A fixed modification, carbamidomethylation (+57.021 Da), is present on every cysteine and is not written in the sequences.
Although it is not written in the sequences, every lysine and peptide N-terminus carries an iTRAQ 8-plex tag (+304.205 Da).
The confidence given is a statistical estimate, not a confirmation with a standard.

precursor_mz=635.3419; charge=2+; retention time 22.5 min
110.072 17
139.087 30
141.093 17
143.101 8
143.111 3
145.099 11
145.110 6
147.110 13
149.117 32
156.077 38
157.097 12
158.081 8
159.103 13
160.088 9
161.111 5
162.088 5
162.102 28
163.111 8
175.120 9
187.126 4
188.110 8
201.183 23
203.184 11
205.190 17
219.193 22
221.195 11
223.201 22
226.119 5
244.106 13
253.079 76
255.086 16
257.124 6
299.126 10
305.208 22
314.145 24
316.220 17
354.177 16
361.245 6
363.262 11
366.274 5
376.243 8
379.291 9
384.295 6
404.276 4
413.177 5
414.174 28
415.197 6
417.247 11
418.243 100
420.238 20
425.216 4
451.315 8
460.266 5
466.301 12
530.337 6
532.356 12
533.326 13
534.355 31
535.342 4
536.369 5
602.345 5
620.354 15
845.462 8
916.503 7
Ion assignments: 156.077 (y1 +H); 257.124 (y2 +T); 354.177 (y3 +P); 425.216 (y4 +A); 420.238 (b1 +D); 533.326 (b2 +I); 620.354 (b3 +S); 845.462 (b5 +PQ); 916.503 (b6 +A); 602.345 (b3-H2O); 110.072 (immonium H)
First choice: DISPQAPTH
Match confidence: 99%
Chemical formula: C48[13C]7H88N15[15N]O18
Precursor error: +1.9 ppm
Matched intensity: 16%
Backbone bonds with an ion: 7 of 8
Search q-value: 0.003
Taxon: Penaeus vannamei
Precursor neutral mass: 1268.669 Da
Termini: one end was not made by the enzyme
Stretches of unproven order: P4-Q5

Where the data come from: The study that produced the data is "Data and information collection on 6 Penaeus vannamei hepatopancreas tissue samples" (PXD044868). Sample organism: Penaeus vannamei. Recorded for this sample: material: hepatopancreas; treatment: white spot syndrome virus infection; time: 12 h post infection. Digestion: trypsin. Note that the instrument was Q Exactive HF.